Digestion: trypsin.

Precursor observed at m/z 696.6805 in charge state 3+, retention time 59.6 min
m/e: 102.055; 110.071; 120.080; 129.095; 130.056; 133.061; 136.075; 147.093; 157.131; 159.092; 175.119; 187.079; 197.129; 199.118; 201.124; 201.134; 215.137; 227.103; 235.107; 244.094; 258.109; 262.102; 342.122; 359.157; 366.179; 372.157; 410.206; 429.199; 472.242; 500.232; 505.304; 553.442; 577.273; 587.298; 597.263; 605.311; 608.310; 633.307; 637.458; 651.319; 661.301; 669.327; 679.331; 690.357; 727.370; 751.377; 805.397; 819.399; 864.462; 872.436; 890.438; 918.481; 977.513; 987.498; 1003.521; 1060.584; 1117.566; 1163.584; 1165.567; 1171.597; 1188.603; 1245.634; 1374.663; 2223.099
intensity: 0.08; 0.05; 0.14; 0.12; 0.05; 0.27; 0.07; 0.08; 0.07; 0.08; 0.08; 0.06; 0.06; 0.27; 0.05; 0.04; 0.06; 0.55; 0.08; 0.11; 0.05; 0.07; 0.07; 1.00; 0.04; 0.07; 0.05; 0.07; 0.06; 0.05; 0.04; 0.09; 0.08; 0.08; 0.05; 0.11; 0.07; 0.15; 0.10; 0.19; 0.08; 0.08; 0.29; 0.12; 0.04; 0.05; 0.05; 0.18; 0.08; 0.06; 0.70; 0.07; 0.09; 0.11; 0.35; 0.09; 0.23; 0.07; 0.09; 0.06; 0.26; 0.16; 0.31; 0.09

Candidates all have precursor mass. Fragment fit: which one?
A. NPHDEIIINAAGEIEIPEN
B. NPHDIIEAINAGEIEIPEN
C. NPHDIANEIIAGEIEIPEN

The answer is B. Per candidate, the matched b and y ions number 11 for A, 15 for B and 10 for C.

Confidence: 0.99
What each peak is:
| m/z | ion |
|---|---|
| 102.055 | E immonium |
| 110.071 | H immonium |
| 133.061 | y1 |
| 227.103 | int PE |
| 244.094 | y2-H2O |
| 258.109 | int AGE |
| 262.102 | y2 |
| 359.157 | y3 |
| 366.179 | int HDI |
| 410.206 | b7++ |
| 429.199 | int GEIE |
| 472.242 | y4 |
| 577.273 | b5 |
| 679.331 | b13-NH3++ |
| 690.357 | b6 |
| 819.399 | b7 |
| 872.436 | b8-H2O |
| 890.438 | b8 |
| 987.498 | y18++ |
| 1003.521 | b9 |
| 1117.566 | b10 |
| 1188.603 | b11 |
| 1245.634 | b12 |
| 1374.663 | b13 |